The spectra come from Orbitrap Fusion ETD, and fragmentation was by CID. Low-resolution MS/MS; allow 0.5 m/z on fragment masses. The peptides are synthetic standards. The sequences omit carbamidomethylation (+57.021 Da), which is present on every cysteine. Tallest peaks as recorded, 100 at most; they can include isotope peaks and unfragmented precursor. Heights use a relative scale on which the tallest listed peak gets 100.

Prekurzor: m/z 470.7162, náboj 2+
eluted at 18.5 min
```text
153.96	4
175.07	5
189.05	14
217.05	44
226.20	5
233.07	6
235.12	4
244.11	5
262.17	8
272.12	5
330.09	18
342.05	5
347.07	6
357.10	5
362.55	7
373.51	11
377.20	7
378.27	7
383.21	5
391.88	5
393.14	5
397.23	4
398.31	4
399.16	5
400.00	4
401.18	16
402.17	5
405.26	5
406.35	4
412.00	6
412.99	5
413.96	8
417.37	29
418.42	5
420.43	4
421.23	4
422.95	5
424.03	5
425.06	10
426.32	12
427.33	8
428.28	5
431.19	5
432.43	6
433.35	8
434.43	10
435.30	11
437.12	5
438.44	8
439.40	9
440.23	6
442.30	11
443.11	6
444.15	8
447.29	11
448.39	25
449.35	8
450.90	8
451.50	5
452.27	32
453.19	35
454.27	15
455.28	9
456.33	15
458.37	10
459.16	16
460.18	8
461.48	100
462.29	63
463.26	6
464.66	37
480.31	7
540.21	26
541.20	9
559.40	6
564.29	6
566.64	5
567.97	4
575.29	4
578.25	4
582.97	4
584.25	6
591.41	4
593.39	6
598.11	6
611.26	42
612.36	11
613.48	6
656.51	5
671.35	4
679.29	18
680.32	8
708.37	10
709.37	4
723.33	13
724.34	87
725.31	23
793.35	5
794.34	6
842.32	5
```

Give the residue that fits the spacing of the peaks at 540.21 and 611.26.
gap=71.05; residue=alanine (A); residue mass=71.04

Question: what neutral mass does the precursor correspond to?
Evaluating 2 × (m/z − 1.00728) gives 939.418 Da.

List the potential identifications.
SELAYDDK, 0.99

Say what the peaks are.
461.48 p-H2O++; 724.34 y6; 217.05 b2; 611.26 y5; 540.21 y4; 725.31 y6 isotope; 679.29 b6; 330.09 b3; 401.18 b4; 189.05 a2; 612.36 y5 isotope; 541.20 y4 isotope; 680.32 b6 isotope; 262.17 y2; 377.20 y3; 564.29 b5; 794.34 b7; 244.11 y2-H2O; 383.21 b4-H2O; 402.17 b4 isotope

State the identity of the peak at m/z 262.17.
m/z 262.17 represents y2, namely the last 2 residues (DK), charge 1+.